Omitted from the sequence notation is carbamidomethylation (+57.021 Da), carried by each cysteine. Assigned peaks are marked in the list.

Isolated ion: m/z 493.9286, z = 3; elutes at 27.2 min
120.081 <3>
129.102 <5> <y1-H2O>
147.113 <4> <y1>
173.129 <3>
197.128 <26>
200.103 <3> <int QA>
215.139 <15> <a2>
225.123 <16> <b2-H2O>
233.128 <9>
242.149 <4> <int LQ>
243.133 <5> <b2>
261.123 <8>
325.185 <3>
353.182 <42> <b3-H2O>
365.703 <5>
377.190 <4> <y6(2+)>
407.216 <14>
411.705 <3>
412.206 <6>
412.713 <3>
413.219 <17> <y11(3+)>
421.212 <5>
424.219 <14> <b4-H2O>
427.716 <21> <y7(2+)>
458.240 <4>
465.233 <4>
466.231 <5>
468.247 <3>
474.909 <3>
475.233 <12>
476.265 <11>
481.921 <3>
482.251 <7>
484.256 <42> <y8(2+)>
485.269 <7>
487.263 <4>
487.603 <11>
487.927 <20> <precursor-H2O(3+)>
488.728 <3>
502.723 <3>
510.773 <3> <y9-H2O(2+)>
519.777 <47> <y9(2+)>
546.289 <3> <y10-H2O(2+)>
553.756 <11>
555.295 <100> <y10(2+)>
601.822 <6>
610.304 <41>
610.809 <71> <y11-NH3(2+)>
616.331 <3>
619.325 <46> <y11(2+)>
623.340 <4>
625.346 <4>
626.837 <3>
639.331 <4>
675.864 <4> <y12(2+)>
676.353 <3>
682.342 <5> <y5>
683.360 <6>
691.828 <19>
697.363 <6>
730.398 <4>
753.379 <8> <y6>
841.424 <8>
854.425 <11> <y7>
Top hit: ELQAALTADEKYK (0.99)
Formula: C65H106N16O23; Theoretical neutral mass: 1478.7617 Da; Precursor mass error: +1.6 ppm; Precursor neutral mass: 1478.764 Da; Order not shown by the fragments: D9-Y12

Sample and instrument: Sample conditions: run type: standard. Precursors were fragmented using HCD. Source: synthetic peptides.